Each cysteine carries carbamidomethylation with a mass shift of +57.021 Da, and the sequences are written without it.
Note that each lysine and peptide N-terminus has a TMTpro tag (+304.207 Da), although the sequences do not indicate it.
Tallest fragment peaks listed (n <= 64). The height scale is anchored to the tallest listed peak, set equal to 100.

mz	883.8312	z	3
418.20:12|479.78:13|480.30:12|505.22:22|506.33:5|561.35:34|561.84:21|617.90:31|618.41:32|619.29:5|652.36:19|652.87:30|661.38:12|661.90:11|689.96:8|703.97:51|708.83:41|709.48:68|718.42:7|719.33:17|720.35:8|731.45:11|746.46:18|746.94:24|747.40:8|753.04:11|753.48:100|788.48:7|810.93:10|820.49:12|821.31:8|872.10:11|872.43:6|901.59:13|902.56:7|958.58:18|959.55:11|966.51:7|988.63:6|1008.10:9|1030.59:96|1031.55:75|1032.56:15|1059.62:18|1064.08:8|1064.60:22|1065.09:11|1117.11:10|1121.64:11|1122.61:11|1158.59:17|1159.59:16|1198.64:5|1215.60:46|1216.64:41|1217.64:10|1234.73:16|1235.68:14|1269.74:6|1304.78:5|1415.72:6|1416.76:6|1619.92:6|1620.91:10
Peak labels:
y4 418.20
y5 +S 505.22
y6 +L 618.41
y7 +T 719.33
y8 +T 820.49
y10 +PL 1030.59
y11 +Q 1158.59
y12 +G 1215.60
y14 +SL 1415.72
y14^2+ 708.83
b4 731.45
b5 +G 788.48
b6 +L 901.59
b7 +G 958.58
b7^2+ 479.78
b8 +Y 1121.64
b8^2+ 561.35
b9 +L 1234.73
b9^2+ 617.90
b10^2+ +S 661.38
b11^2+ +L 718.42
b12^2+ +G 746.94
b13 +Q 1619.92
b13^2+ 810.93
b16^2+ +PLT 966.51
y12-17 1198.64
b11-18 1416.76
b18-18^2+ 1064.08
y5 isotope 506.33
y6 isotope 619.29
y7 isotope 720.35
y8 isotope 821.31
b6 isotope 902.56
b7 isotope 959.55
y10 isotope 1031.55
y12 isotope 1216.64
b9 isotope 1235.68
Shortlist:
1) LVDVGLGYLSLGQPLTTLSGGER: 99%
Modified residues: only the fixed ones | Mass error: +0.3 ppm | Explained intensity: 58% | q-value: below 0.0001 | Protein match: UvrABC system protein A (KY5_0719c, A0A291Q2M3)

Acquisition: Species of origin: Streptomyces formicae. Sample details: material: whole-cell biomass; medium: SFM agar; time: 5 days growth. The peptides result from digestion with trypsin. Data were collected with CID fragmentation on Orbitrap Eclipse. Fragments were measured at unit resolution, so match them within 0.5 m/z.